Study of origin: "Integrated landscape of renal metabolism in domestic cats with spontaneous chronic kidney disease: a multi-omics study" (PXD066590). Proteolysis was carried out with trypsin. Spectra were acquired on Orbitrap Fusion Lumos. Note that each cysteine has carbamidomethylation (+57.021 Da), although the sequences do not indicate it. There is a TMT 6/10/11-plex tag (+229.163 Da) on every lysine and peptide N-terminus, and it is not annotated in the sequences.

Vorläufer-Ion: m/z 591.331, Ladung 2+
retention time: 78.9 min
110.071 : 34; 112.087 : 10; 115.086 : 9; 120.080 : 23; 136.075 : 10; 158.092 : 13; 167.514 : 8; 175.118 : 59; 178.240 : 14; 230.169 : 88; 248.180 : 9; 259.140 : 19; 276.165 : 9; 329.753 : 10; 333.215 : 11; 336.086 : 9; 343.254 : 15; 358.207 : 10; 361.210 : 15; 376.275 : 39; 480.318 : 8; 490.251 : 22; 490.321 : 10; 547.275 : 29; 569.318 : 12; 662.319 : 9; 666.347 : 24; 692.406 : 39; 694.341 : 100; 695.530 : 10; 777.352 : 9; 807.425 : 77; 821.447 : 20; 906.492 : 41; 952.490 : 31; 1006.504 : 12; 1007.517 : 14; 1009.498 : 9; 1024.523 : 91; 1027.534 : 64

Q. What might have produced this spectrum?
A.
- MEGFIVTR (confidence 99%)

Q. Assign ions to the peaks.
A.
R-NH3 immonium	112.087
F immonium	120.080
y1-NH3	158.092
y1	175.118
intact tag	230.169
y2-NH3	259.140
y2	276.165
a1	333.215
y3-NH3	358.207
b1	361.210
b2	490.251
b3	547.275
a4	666.347
y6	692.406
b4	694.341
b5	807.425
y7	821.447
b6	906.492

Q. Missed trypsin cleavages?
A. No missed sites.

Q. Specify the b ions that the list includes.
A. b1, b2, b3, b4, b5 and b6.

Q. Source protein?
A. Prostaglandin reductase 1 (PTGR1, A0ABI7WG65), residues 300 to 307.